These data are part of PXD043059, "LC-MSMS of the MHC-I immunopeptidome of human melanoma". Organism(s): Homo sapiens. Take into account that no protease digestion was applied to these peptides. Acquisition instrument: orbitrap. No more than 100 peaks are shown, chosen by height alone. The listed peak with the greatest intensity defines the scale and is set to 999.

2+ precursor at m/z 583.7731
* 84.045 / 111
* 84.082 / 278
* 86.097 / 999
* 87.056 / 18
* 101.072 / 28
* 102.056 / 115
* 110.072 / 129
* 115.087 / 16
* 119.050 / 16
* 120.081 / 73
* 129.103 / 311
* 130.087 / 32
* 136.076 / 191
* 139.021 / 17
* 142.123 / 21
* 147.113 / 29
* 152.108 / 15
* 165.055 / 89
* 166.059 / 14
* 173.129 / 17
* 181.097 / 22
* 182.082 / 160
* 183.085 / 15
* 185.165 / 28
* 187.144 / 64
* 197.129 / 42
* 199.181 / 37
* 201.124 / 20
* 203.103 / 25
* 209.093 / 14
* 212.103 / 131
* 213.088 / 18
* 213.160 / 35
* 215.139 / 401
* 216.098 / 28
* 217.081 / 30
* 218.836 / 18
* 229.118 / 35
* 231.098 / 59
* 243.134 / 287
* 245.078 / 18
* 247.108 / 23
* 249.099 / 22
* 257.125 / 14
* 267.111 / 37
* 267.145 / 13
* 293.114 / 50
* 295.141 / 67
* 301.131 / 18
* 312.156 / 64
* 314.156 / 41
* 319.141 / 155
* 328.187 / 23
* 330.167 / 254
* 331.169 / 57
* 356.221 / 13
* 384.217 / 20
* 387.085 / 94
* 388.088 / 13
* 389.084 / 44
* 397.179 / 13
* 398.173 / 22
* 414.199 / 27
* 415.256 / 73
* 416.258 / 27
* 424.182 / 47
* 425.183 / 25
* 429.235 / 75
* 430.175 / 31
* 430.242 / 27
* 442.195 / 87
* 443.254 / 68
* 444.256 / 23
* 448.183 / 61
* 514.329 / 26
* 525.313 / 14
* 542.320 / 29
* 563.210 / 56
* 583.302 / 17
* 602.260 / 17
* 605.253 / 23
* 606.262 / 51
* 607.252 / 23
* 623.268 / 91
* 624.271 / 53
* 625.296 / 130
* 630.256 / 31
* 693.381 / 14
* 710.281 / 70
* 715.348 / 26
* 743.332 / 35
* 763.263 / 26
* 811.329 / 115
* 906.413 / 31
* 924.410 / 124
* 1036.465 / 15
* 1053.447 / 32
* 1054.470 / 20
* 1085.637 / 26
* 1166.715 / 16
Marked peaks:
y1 182.082
y2 319.141
y3 448.183
y4 563.210
y5 710.281
y6 811.329
y7 924.410
y8 1053.447
b2 243.134
b3 356.221
y2-18 301.131
y3-18 430.175
a2 215.139
DE-28 internal 217.081
DE internal 245.078
EH-18 internal 249.099
EH internal 267.111
E-18 immonium 84.045
L/I immonium 86.097
E immonium 102.056
H immonium 110.072
F immonium 120.081
Y immonium 136.076
y1 isotope 183.085
Proposed sequence: IELTFDEHY
Estimated probability: 99%
Precursor error: +2.1 ppm
Matched intensity: 48%
Bonds covered: 8 of 8
From protein: Neuropilin and tolloid-like protein 2 (NETO2, Q8NC67)
Organism: Homo sapiens
Order not shown by the fragments: none